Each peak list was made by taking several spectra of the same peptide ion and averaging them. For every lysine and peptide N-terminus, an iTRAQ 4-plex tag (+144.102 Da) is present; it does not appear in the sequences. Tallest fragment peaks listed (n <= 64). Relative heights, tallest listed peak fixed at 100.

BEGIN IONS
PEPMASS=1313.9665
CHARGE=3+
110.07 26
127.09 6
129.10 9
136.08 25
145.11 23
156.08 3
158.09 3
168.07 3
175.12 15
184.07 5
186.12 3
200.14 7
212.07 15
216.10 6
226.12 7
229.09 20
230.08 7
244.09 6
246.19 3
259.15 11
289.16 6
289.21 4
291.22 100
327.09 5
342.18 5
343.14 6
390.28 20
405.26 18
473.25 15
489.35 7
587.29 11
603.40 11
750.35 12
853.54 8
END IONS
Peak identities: y1 at 291.22 | y2 at 390.28 | y3 at 489.35 | y4 at 603.40 | y6 at 853.54 | b1 at 259.15 | b3 at 473.25 | b4 at 587.29 | b5 at 750.35 | int. NE-CO at 216.10 | int. NN at 229.09 | int. DN at 230.08 | int. NE at 244.09 | int. INN at 342.18 | int. NNN at 343.14 | H immonium at 110.07 | Y immonium at 136.08 | whole tag at 145.11
Peptide call: NVDNYQNNNEYVIPSNDDNNQINNHHINVVK (0.90)
Elemental formula: C161[13C]6H255N51[15N]2O58
Calculated monoisotopic mass: 3938.8776 Da
Explained intensity: 74%
Bonds covered: 9 of 30

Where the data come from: The sample was obtained from Plasmodium falciparum. How were the ions fragmented? By HCD.